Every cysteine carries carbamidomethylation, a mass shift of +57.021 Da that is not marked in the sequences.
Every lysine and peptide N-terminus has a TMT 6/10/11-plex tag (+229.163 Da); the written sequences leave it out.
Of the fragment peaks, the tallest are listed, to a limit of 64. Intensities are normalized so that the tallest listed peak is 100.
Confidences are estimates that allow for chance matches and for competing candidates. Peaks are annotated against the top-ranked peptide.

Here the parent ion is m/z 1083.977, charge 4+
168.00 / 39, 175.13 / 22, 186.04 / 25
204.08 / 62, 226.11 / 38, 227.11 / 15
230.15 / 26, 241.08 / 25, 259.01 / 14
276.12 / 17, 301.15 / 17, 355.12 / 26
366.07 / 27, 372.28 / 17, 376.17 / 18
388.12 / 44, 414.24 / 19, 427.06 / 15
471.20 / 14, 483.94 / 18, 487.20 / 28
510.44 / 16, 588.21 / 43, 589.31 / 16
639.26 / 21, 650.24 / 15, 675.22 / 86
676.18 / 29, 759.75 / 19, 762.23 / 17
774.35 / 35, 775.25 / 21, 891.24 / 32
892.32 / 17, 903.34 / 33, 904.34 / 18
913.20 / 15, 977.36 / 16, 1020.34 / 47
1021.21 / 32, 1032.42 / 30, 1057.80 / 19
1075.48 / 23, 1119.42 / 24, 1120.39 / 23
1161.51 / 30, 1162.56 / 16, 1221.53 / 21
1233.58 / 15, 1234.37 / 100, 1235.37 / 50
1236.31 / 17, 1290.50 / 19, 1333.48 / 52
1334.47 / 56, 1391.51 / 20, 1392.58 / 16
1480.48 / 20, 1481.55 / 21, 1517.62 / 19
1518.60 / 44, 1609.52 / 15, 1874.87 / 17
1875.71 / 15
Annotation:
| m/z | ion |
|---|---|
| 175.13 | y1 |
| 388.12 | y3 |
| 487.20 | y4 |
| 588.21 | y5 or b3 |
| 675.22 | b4 or y6 |
| 762.23 | b5 |
| 774.35 | y7 |
| 775.25 | y7 13C |
| 891.24 | b6 |
| 892.32 | b6 13C |
| 903.34 | y8 |
| 904.34 | y8 13C |
| 1020.34 | b7 |
| 1021.21 | b7 13C |
| 1032.42 | y9 |
| 1119.42 | b8 |
| 1161.51 | y10 |
| 1162.56 | y10 13C |
| 1234.37 | b9 |
| 1235.37 | b9 13C |
| 1290.50 | y11 |
| 1333.48 | b10 |
| 1334.47 | y23++ |
| 1391.51 | y12 |
| 1392.58 | y12 13C |
| 1480.48 | b11 |
| 1481.55 | b11 13C |
| 1874.87 | b32-H3PO4++ or y16 |
Call: ENDSSEEVDVFQGSS(+79.97)PVDDIPQEETEEEEVSTVNVR [moderate]; alternatively ENDSSEEVDVFQGS(+79.97)SPVDDIPQEETEEEEVSTVNVR [very weak]
The peaks do not settle the modification site.
From protein: Sister chromatid cohesion protein PDS5 homolog B (PDS5B, Q9NTI5)
Position in protein: 1403-1438
Neutral mass: 4331.879 Da

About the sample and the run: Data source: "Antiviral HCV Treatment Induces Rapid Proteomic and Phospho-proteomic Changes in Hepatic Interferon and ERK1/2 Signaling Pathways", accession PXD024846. Origin (species): Homo sapiens. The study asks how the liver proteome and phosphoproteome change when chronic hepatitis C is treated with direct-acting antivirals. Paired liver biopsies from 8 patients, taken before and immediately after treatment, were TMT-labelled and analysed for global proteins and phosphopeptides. Conditions of this sample: material: liver biopsy; clinical group: chronic hepatitis C virus infection; treatment: before and after direct-acting antiviral therapy mixed in TMT plex. Spectrometer: Orbitrap Fusion. MS2 resolution: low (0.5 m/z tolerance).